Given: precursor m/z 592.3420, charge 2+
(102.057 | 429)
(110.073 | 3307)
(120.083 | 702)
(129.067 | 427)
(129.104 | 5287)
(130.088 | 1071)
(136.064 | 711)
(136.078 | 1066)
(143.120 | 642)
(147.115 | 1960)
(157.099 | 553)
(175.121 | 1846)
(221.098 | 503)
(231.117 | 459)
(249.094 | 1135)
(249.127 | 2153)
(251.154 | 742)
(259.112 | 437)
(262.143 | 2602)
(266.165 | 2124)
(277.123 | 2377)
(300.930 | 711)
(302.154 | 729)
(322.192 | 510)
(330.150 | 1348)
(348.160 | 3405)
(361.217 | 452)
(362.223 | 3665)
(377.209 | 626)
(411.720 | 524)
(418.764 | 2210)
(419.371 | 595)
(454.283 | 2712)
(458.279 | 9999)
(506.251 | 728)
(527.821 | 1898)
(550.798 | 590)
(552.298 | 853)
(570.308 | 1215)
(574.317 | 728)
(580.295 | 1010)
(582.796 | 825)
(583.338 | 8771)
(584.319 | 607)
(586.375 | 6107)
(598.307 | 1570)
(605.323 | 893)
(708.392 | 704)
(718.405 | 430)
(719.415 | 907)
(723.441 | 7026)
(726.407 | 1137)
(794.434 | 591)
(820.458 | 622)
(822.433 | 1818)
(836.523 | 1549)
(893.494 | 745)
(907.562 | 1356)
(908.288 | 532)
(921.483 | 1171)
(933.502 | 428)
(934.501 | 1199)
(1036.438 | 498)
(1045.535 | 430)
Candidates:
1. EFALHKPVSR (99%)
Mods: none
Theoretical neutral mass: 1182.6509 Da
Bond coverage: 7 of 9
Residues whose order the peaks leave open: P7-S9
Labelled peaks:
y4	458.279
precursor-H2O(2+)	583.338
y6	723.441
y5	586.375
y6(2+)	362.223
b3	348.160
immonium H	110.073
y8(2+)	454.283
b2	277.123
y7(2+)	418.764
a2	249.127
HK internal	266.165
y9(2+)	527.821
y1	175.121
b5	598.307
y7	836.523
y8	907.562
b3-H2O	330.150
a5	570.308
b6	726.407
b5-H2O	580.295
LH internal	251.154
b6-H2O	708.392
immonium F	120.083
ALH internal	322.192
b2-H2O	259.112
a1	102.057

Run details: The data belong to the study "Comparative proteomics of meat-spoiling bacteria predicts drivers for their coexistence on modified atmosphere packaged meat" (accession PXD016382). Sample conditions: material: bacterial cells; medium: meat simulation medium; time: exponential growth phase. The proteins had been digested by trypsin. Instrument and fragmentation method: Q Exactive HF-X, HCD.